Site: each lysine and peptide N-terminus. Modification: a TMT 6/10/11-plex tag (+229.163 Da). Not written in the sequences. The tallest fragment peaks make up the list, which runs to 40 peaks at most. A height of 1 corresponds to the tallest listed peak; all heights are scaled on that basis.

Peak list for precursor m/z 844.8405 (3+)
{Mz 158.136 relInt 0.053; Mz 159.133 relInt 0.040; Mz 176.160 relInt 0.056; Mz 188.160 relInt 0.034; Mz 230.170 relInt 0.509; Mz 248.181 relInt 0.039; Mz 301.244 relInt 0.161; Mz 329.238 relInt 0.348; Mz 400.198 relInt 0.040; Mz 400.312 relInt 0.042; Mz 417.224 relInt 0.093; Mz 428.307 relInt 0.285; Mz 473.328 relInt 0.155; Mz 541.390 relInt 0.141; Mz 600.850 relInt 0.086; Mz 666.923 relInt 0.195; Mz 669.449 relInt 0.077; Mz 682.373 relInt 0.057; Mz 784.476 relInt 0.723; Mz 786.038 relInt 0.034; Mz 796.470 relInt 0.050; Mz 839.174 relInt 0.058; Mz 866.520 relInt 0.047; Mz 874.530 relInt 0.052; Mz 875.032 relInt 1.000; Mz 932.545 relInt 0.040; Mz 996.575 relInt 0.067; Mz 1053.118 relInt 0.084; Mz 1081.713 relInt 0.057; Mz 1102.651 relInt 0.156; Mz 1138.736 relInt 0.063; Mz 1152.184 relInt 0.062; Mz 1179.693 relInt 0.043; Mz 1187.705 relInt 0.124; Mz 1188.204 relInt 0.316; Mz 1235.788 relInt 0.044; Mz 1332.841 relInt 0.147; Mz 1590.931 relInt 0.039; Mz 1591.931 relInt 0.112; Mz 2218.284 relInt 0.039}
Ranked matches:
- VVIQDPYRPPGPPGKPK (confident, 99%)
Calculated monoisotopic mass: 2531.5196 Da
Precursor mass error: -7.9 ppm
Explained intensity: 79%
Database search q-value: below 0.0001
Order not shown by the fragments: P6-R8, P12-K15, P16-K17
Matched peaks: 230.170: whole tag | 301.244: a1 | 329.238: b1 | 400.312: a2 | 417.224: internal PYR | 428.307: b2 | 473.328: y2 | 541.390: b3 | 600.850: b8 2+ | 666.923: y9 2+ | 669.449: b4 | 784.476: b5 | 839.174: prec-NH3 3+ | 866.520: y12-NH3 2+ | 875.032: y12 2+ | 932.545: y13 2+ | 996.575: y14 2+ | 1053.118: y15 2+ | 1081.713: y6 | 1102.651: y16 2+ | 1138.736: y7 | 1235.788: y8 | 1332.841: y9

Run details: Organism: Equus caballus. The sample: strain: Warmblood; material: gluteus medius muscle; mixed groups: myofibrillar myopathy and control horses in one TMT10 set; extract: RIPA buffer protein extract, tryptic peptides. The digestion used trypsin. Analysis was carried out on Q Exactive HF.